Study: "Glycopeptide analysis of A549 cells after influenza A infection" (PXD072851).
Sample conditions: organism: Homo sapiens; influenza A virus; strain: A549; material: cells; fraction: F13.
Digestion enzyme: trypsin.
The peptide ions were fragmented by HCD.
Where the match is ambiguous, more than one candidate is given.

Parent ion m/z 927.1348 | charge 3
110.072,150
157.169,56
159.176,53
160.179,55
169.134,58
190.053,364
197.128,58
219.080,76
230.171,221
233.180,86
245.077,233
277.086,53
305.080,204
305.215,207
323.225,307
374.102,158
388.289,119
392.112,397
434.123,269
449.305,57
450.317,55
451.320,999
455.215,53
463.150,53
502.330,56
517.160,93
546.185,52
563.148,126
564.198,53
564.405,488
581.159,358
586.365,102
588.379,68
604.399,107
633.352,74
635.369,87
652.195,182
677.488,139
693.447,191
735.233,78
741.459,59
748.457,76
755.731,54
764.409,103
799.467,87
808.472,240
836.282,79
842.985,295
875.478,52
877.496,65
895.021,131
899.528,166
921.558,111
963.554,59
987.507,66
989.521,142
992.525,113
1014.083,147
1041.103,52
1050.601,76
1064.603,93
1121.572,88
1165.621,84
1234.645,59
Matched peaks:
* 451.320 = y1 +K(tmtpro)
* 564.405 = y2 +L
* 693.447 = y3 +E
* 808.472 = y4 +D
* 921.558 = y5 +L
* 1050.601 = y6 +E
* 1165.621 = y7 +D
* 799.467 = y8^2+ +K(tmtpro)
* 842.985 = y9^2+ +S
* 899.528 = y10^2+ +I
* 963.554 = y11^2+ +Q
* 1014.083 = y12^2+ +T
* 1064.603 = y13^2+ +T
* 190.053 = b1 +(ac)-M(ox)
* 305.080 = b2 +D
* 434.123 = b3 +E
* 581.159 = b4 +M(ox)
* 652.195 = b5 +A
* 517.160 = b4-64
* 563.148 = b4-18
* 735.233 = b6-18
* 836.282 = b7-18
* 277.086 = a2
* 219.080 = internal M(ox)A
* 245.077 = internal DE
* 374.102 = internal DEM(ox)-18
* 392.112 = internal DEM(ox)
* 463.150 = internal DEM(ox)A
* 635.369 = internal SK(tmtpro)D
* 748.457 = internal ISK(tmtpro)D
* 764.409 = internal SK(tmtpro)DE
* 305.215 = tag ion
Interpretation: (ac)-M(ox)DEM(ox)ATTQISK(tmtpro)DELDELK(tmtpro), probability 99%
Chemical formula: C104[13C]14H197N23[15N]4O44S2; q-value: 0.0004; Organism: Homo sapiens; Observed mass: 2778.383 Da